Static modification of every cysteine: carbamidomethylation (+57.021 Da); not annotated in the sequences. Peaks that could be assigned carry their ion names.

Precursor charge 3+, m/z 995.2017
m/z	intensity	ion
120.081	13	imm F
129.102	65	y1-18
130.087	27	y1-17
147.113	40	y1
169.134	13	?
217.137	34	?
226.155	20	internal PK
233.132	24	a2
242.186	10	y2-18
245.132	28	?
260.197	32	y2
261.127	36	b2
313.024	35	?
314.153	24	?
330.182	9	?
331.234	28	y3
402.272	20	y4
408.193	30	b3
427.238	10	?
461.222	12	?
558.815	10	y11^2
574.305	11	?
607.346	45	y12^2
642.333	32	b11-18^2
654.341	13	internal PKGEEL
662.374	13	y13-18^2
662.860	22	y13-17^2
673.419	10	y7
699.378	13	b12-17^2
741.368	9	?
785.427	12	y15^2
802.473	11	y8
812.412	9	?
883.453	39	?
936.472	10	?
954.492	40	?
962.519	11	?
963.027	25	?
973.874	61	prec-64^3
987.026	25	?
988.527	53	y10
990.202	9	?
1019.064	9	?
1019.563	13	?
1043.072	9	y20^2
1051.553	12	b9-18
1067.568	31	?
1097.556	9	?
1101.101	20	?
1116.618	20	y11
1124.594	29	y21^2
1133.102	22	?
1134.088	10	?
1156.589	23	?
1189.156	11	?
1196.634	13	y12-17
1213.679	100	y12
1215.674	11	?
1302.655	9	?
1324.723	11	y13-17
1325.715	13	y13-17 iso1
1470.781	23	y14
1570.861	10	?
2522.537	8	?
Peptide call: M[Oxidation]LFSLKYLGMTLVEQPKGEELSAAAIK
Conf.: 60%
Competing matches: MLFSLKYLGM[Oxidation]TLVEQPKGEELSAAAIK, 40%
The fragments leave the site open.
Species: Homo sapiens | Precursor neutral mass: 2982.583 Da

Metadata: Taxonomy: Homo sapiens. The method of fragmentation was HCD.